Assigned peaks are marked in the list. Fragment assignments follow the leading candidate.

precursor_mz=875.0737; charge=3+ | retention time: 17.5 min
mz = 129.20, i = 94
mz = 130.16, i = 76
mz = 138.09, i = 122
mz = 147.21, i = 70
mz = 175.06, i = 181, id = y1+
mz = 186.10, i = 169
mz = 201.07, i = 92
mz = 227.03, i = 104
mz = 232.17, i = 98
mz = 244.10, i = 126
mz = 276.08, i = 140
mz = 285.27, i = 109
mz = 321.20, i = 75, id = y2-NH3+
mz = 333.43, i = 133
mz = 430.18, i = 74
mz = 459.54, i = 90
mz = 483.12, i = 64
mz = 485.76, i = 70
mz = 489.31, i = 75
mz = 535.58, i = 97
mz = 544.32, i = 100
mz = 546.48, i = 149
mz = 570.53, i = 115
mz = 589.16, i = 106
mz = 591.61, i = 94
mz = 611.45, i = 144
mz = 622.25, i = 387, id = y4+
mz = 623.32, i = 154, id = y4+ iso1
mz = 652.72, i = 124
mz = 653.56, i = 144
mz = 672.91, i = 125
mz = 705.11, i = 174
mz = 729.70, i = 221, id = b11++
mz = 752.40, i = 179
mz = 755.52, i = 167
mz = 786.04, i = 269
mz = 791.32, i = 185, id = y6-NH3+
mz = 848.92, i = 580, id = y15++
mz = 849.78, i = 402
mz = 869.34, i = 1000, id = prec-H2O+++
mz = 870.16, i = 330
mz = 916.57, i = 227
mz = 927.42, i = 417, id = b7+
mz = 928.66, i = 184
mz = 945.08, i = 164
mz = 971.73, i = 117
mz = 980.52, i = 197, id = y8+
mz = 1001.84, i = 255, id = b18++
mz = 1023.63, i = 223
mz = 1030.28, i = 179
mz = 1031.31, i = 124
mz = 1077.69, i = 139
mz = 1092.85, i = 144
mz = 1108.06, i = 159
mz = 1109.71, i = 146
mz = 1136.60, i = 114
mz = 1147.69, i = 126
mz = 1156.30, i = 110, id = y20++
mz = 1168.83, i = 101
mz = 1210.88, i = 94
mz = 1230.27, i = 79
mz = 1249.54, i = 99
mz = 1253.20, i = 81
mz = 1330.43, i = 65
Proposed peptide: RRQEEIDYRPDGGAGDADFHYR - good, 90%
Precursor mass error: +1.3 ppm
Share of listed intensity explained: 35%
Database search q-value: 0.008
Protein match: Chloride channel CLIC-like protein 1 (CLCC1, Q96S66)
Protein positions: 380-401
Species: Homo sapiens
Residues the ladder does not order: Q3-D7, Y8-D11, G12-A14, G15-D18, F19-Y21

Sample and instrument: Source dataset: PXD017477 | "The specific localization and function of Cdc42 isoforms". The sample was sourced from Homo sapiens. enzyme=trypsin. Mass spectrometer: Orbitrap Fusion. Fragmentation method: HCD. Fragment m/z values are accurate only to about 0.5.